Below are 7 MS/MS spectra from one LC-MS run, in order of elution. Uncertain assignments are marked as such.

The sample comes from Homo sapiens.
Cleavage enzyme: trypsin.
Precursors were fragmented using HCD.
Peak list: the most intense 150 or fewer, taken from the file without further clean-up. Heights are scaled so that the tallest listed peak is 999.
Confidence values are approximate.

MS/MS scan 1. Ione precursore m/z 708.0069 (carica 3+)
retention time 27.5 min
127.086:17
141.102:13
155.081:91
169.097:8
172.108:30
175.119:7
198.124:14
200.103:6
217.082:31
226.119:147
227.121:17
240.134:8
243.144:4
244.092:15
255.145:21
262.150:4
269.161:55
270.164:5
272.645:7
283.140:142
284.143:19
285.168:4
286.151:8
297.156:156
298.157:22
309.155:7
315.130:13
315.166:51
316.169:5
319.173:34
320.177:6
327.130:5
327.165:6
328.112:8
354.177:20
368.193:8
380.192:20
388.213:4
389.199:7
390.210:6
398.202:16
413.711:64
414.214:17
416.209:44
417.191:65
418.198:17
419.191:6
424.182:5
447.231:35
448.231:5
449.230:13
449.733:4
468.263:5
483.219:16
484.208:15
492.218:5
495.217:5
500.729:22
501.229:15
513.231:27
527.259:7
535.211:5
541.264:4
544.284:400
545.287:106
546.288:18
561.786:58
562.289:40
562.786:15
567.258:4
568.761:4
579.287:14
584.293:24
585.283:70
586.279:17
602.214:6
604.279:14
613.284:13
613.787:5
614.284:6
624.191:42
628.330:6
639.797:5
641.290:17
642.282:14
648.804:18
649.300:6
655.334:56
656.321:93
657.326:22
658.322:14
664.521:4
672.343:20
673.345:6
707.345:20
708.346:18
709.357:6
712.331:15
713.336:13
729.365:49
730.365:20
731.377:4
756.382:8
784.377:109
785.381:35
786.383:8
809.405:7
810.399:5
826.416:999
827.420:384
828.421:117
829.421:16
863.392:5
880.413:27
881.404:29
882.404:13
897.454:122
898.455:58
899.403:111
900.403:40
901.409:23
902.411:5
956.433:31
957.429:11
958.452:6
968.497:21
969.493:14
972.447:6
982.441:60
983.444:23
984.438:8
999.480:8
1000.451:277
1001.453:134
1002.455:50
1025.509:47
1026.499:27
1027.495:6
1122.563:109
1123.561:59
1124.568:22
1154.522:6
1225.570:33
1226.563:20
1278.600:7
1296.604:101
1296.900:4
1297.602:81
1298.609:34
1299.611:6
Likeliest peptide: RQ[+0.9840]MPAAQDTPGAAPGQPGAGSR
Confidence: 0.65
Other candidates: RQMPAAQ[+0.9840]DTPGAAPGQPGAGSR (0.35)
Peaks accounted for (first sequence):
127.086 internal PG-CO
141.102 internal PA-CO
155.081 internal PG
169.097 internal PA
172.108 internal AQ-CO
175.119 y1
198.124 internal QP-CO
200.103 internal AQ
217.082 internal DT
226.119 internal QP
227.121 internal QP iso1
240.134 internal PAA
244.092 internal QD
262.150 y2
272.645 y6++
283.140 internal PGQ
284.143 internal PGQ iso1
286.151 b2
297.156 internal PGAA
298.157 internal PGAA iso1
315.130 internal AQD
319.173 y3
320.177 y3 iso1
327.165 internal TPGA
354.177 internal APGQ
368.193 internal PAAQ
380.192 internal PGQP
389.199 a3
390.210 y4
413.711 y9++
414.214 y9++ iso1
417.191 b3
418.198 b3 iso1
447.231 y5
448.231 y5 iso1
449.230 y10++
449.733 y10++ iso1
483.219 internal PAAQD
492.218 b9-NH3++
500.729 b9++
501.229 b9++ iso1
527.259 y6-NH3
544.284 y6
545.287 y6 iso1
546.288 y6 iso2
561.786 y13++
562.289 y13++ iso1
562.786 y13++ iso2
568.761 b11-H2O++
585.283 b5
604.279 b12-H2O++
613.284 b12++
613.787 b12++ iso1
614.284 b12++ iso2
639.797 b13-H2O++
648.804 b13++
649.300 b13++ iso1
656.321 b6
657.326 b6 iso1
672.343 y7
673.345 y7 iso1
712.331 y8-NH3
713.336 y8-NH3 iso1
729.365 y8
730.365 y8 iso1
756.382 a7
784.377 b7
785.381 b7 iso1
786.383 b7 iso2
826.416 y9
827.420 y9 iso1
828.421 y9 iso2
829.421 y9 iso3
897.454 y10
898.455 y10 iso1
899.403 b8
900.403 b8 iso1
901.409 b8 iso2
902.411 b8 iso3
968.497 y11
969.493 y11 iso1
982.441 b9-H2O
983.444 b9-H2O iso1
1000.451 b9
1001.453 b9 iso1
1002.455 b9 iso2
1025.509 y12
1122.563 y13
1123.561 y13 iso1
1124.568 y13 iso2
1154.522 b11
1225.570 b12
1278.600 b13-H2O
1296.604 b13
1297.602 b13 iso1
1298.609 b13 iso2
1299.611 b13 iso3

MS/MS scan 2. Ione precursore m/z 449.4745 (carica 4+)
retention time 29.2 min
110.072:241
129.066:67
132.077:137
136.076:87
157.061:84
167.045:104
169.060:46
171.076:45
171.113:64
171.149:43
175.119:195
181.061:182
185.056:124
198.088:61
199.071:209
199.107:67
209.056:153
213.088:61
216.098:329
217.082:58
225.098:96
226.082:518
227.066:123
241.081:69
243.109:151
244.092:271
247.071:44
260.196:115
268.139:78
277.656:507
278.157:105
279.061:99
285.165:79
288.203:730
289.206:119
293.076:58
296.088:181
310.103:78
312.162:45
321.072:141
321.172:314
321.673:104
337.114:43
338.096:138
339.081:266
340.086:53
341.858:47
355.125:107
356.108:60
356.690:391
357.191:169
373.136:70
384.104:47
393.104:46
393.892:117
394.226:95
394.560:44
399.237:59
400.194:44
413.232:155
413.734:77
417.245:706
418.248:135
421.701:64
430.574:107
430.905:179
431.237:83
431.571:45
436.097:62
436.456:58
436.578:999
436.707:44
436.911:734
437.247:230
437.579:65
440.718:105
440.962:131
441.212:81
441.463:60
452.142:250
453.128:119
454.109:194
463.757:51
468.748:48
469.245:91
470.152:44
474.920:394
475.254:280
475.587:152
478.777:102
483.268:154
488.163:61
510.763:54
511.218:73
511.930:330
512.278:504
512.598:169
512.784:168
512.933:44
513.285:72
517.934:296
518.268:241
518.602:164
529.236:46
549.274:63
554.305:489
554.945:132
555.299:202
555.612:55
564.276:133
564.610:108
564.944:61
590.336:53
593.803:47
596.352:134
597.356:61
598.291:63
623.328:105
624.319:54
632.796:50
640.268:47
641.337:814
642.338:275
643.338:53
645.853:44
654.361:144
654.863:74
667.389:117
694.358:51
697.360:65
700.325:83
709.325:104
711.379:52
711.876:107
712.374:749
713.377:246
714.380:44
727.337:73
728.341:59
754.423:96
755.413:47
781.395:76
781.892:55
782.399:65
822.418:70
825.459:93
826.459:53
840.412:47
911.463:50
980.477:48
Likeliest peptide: N[+0.9840]QEDQRPTIASHELR
Confidence: 0.75
Other candidates: NQ[+0.9840]EDQRPTIASHELR (0.25)
Peaks accounted for (first sequence):
110.072 imm. H
171.113 internal PT-CO
175.119 y1
199.107 internal PT
216.098 a2
225.098 internal SH
226.082 b2-H2O
227.066 b2-NH3
244.092 b2
277.656 y4++
278.157 y4++ iso1
285.165 internal QR
288.203 y2
289.206 y2 iso1
321.172 y5++
321.673 y5++ iso1
341.858 y9+++
355.125 b3-H2O
356.108 b3-NH3
356.690 y6++
357.191 y6++ iso1
373.136 b3
393.892 y10+++
394.226 y10+++ iso1
394.560 y10+++ iso2
399.237 y3-H2O
400.194 internal DQR
413.232 y7++
413.734 y7++ iso1
417.245 y3
418.248 y3 iso1
436.578 y11+++
436.911 y11+++ iso1
437.247 y11+++ iso2
437.579 y11+++ iso3
463.757 y8++
470.152 b4-H2O
474.920 y12+++
475.254 y12+++ iso1
475.587 y12+++ iso2
483.268 internal QRPT
488.163 b4
512.278 y9++
512.784 y9++ iso1
513.285 y9++ iso2
517.934 y13+++
518.268 y13+++ iso1
518.602 y13+++ iso2
529.236 internal EDQR
554.305 y4
590.336 y10++
623.328 y5-H2O
641.337 y5
642.338 y5 iso1
643.338 y5 iso2
645.853 y11-NH3++
654.361 y11++
654.863 y11++ iso1
694.358 y6-H2O
711.876 y12++
712.374 y6
713.377 y6 iso1
714.380 y6 iso2
825.459 y7
826.459 y7 iso1

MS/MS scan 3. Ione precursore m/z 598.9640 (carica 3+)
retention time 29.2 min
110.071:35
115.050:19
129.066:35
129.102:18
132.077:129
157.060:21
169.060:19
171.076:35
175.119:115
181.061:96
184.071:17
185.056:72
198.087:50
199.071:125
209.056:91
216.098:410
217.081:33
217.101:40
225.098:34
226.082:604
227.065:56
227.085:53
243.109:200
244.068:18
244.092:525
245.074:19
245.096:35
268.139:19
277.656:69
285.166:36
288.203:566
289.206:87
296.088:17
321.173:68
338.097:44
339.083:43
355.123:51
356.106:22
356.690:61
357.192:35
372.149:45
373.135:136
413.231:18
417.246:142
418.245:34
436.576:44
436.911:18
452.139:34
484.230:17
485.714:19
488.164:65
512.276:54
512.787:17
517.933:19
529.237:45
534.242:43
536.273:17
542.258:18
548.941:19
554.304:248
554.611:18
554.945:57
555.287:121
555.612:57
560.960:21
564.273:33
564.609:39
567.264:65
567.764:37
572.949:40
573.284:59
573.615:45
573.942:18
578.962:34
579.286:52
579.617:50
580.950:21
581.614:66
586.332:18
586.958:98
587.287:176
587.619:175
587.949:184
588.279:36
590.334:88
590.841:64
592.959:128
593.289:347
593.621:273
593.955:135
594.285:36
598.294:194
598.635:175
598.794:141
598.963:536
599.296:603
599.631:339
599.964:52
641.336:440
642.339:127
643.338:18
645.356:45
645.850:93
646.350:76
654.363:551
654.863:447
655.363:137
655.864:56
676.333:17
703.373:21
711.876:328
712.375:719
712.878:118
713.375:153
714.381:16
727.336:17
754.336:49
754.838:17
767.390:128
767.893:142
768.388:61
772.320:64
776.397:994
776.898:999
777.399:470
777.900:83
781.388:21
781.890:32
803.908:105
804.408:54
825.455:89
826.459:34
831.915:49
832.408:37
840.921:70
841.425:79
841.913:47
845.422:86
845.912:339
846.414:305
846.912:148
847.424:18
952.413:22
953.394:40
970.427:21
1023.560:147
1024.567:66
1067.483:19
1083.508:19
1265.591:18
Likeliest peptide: NQ[+0.9840]EDQRPTIASHELR
Confidence: 0.80
Other candidates: N[+0.9840]QEDQRPTIASHELR (0.15)
Peaks accounted for (first sequence):
110.071 imm. H
175.119 y1
216.098 a2
217.101 a2 iso1
225.098 internal SH
226.082 b2-H2O
227.065 b2-NH3
227.085 b2-H2O iso1
244.092 b2
245.096 b2 iso1
277.656 y4++
285.166 internal QR
288.203 y2
289.206 y2 iso1
321.173 y5++
355.123 b3-H2O
356.106 b3-NH3
356.690 y6++
357.192 y6++ iso1
373.135 b3
413.231 y7++
417.246 y3
485.714 b8++
488.164 b4
517.933 y13+++
529.237 internal EDQR
542.258 b9++
554.304 y4
590.334 y10++
590.841 y10++ iso1
592.959 parent-H2O+++
593.289 parent-NH3+++
593.621 parent-NH3+++ iso1
593.955 parent-NH3+++ iso2
594.285 parent-NH3+++ iso3
598.963 parent+++
599.296 parent+++ iso1
599.631 parent+++ iso2
599.964 parent+++ iso3
641.336 y5
642.339 y5 iso1
643.338 y5 iso2
645.356 y11-H2O++
645.850 y11-NH3++
646.350 y11-NH3++ iso1
654.363 y11++
654.863 y11++ iso1
655.363 y11++ iso2
655.864 y11++ iso3
711.876 y12++
712.375 y6
713.375 y6 iso1
714.381 y6 iso2
754.336 b13++
754.838 b13++ iso1
767.390 y13-H2O++
767.893 y13-H2O++ iso1
772.320 b6
776.397 y13++
776.898 y13++ iso1
777.399 y13++ iso2
777.900 y13++ iso3
825.455 y7
826.459 y7 iso1
831.915 y14-H2O++
840.921 y14++
841.425 y14++ iso1
952.413 b8-H2O
953.394 b8-NH3
970.427 b8
1023.560 y9
1024.567 y9 iso1
1083.508 b9

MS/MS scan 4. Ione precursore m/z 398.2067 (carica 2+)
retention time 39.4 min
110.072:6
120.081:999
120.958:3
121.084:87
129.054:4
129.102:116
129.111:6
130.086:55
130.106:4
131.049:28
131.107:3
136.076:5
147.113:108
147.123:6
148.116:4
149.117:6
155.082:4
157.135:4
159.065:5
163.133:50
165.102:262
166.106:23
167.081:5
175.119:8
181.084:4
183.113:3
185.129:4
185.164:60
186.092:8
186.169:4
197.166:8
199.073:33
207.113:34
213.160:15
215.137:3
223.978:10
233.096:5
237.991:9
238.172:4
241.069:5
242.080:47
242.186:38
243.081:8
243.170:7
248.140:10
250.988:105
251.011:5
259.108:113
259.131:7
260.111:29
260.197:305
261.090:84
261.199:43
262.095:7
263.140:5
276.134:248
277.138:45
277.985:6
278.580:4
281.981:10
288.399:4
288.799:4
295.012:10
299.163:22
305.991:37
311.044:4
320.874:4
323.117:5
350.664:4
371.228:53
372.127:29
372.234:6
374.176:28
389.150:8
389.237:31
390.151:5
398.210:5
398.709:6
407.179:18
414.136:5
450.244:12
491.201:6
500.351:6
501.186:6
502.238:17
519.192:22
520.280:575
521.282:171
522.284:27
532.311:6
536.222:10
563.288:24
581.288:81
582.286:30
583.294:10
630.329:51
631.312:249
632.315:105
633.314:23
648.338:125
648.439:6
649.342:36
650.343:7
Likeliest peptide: FQMELK
Confidence: 0.99
Molecular formula: C36H58N8O10S | Precursor error: -1.0 ppm | Order not fixed by the main ion series: none
Peaks accounted for:
120.081 imm. F
121.084 imm. F iso1
129.102 y1-H2O
130.086 y1-NH3
130.106 y1-H2O iso1
147.113 y1
148.116 y1 iso1
233.096 internal ME-CO
242.186 y2-H2O
243.081 internal ME-H2O
243.170 y2-NH3
248.140 a2
259.108 b2-NH3
260.111 b2-NH3 iso1
260.197 y2
261.090 internal ME
261.199 y2 iso1
262.095 internal ME iso1
276.134 b2
277.138 b2 iso1
371.228 y3-H2O
372.234 y3-H2O iso1
374.176 internal MEL
389.150 internal QME
389.237 y3
398.210 parent++
407.179 b3
519.192 b4-NH3
520.280 y4
521.282 y4 iso1
522.284 y4 iso2
536.222 b4
630.329 y5-H2O
631.312 y5-NH3
632.315 y5-NH3 iso1
633.314 y5-NH3 iso2
648.338 y5
649.342 y5 iso1
650.343 y5 iso2

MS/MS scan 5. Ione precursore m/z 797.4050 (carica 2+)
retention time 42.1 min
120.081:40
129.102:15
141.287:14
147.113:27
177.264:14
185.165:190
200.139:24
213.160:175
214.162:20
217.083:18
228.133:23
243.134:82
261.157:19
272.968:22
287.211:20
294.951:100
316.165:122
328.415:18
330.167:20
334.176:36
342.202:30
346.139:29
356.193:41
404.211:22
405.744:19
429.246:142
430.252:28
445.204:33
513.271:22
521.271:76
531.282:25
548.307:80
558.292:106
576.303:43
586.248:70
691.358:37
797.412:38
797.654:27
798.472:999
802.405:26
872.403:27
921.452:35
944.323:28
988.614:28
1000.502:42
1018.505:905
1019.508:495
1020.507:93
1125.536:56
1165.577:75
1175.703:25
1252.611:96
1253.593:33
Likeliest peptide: VLESFPTESSIQQ[+0.9840]K
Confidence: 0.50
Other candidates: VLESFPTESSIQ[+0.9840]QK (0.45)
Peaks accounted for (first sequence):
120.081 imm. F
129.102 y1-H2O
147.113 y1
185.165 a2
213.160 b2
214.162 b2 iso1
217.083 internal ES
243.134 internal LE
330.167 internal LES
342.202 b3
404.211 y3
548.307 a5
558.292 b5-H2O
576.303 b5
691.358 y6
921.452 y8
1000.502 y9-H2O
1018.505 y9
1019.508 y9 iso1
1020.507 y9 iso2
1165.577 y10
1252.611 y11

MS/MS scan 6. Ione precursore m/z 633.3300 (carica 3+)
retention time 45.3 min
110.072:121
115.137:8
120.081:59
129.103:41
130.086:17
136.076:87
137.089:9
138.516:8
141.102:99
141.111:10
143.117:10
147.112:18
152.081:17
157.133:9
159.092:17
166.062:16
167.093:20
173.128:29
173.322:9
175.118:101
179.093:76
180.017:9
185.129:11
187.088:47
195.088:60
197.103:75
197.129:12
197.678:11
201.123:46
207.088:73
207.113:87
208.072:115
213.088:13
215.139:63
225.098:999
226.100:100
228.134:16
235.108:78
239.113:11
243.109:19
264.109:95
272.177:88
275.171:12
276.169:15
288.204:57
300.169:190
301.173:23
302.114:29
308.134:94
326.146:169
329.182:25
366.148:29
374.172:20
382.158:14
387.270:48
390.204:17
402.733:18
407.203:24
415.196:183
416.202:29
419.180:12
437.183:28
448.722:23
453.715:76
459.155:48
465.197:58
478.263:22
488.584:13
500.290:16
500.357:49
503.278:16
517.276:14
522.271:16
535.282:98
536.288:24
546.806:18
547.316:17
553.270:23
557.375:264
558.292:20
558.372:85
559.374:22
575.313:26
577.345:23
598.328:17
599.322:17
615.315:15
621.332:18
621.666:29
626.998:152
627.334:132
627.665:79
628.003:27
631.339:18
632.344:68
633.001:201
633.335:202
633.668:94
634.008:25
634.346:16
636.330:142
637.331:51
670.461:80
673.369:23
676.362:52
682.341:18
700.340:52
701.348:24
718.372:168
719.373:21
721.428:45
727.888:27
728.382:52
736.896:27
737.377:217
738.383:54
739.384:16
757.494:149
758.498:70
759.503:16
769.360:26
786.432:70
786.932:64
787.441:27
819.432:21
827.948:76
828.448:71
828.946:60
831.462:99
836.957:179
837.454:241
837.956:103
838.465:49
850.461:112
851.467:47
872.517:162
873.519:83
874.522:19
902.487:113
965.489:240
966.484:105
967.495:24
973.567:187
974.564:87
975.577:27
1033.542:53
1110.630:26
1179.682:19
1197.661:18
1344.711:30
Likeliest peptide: SHTVQFSHTDSIGLVLR picked at isotope +1
Confidence: 0.90
Molecular formula: C83H133N25O26 | Order not fixed by the main ion series: S1-H2
Peaks accounted for:
110.072 imm. H
120.081 imm. F
173.128 internal TV-CO
175.118 y1
197.103 a2
201.123 internal TV
207.088 b2-H2O
207.113 internal FS-CO
225.098 b2
226.100 b2 iso1
228.134 internal VQ
235.108 internal FS
239.113 internal HT
288.204 y2
308.134 b3-H2O
326.146 b3
329.182 internal TVQ
387.270 y3
407.203 b4-H2O
453.715 b8-H2O++
500.357 y4
546.806 y10-H2O++
553.270 b5
557.375 y5
599.322 y11++
626.998 parent-H2O+++
627.334 parent-H2O+++ iso1
627.665 parent-H2O+++ iso2
628.003 parent-H2O+++ iso3
633.001 parent+++
633.335 parent+++ iso1
633.668 parent+++ iso2
634.008 parent+++ iso3
670.461 y6
682.341 b6-H2O
700.340 b6
701.348 b6 iso1
727.888 y13-H2O++
728.382 y13-NH3++
736.896 y13++
757.494 y7
758.498 y7 iso1
759.503 y7 iso2
769.360 b7-H2O
786.432 y14++
786.932 y14++ iso1
827.948 y15-H2O++
828.448 y15-H2O++ iso1
828.946 y15-H2O++ iso2
836.957 y15++
837.454 y15++ iso1
837.956 y15++ iso2
872.517 y8
873.519 y8 iso1
874.522 y8 iso2
973.567 y9
974.564 y9 iso1
1110.630 y10
1197.661 y11
1344.711 y12

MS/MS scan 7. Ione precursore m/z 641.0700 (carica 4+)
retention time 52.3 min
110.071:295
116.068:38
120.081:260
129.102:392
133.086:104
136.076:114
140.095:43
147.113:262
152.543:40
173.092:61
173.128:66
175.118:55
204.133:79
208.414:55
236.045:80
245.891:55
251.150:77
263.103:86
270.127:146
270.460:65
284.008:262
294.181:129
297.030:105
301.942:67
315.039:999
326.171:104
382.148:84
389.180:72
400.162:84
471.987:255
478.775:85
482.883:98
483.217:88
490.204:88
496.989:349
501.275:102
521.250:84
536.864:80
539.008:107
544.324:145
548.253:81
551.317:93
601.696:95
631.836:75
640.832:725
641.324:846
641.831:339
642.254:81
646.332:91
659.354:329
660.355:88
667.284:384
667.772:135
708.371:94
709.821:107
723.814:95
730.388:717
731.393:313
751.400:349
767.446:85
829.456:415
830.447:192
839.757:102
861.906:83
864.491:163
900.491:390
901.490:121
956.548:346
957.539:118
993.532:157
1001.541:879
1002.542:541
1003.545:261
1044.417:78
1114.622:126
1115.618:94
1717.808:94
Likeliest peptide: FDHMQQHSGQHLITAVADHLFK picked at isotope +1
Confidence: 0.90
Molecular formula: C114H170N34O32S | Order not fixed by the main ion series: F1-D2, M4-H11
Peaks accounted for:
110.071 imm. H
120.081 imm. F
129.102 y1-H2O
147.113 y1
173.092 internal TA
204.133 y3++
251.150 internal HL
263.103 b2
294.181 y2
382.148 b3-H2O
400.162 b3
482.883 b12+++
483.217 b12+++ iso1
501.275 y9++
544.324 y4
659.354 y5
660.355 y5 iso1
667.284 b11++
723.814 b12++
730.388 y6
731.393 y6 iso1
829.456 y7
900.491 y8
901.490 y8 iso1
1001.541 y9
1002.542 y9 iso1
1003.545 y9 iso2
1114.622 y10
1115.618 y10 iso1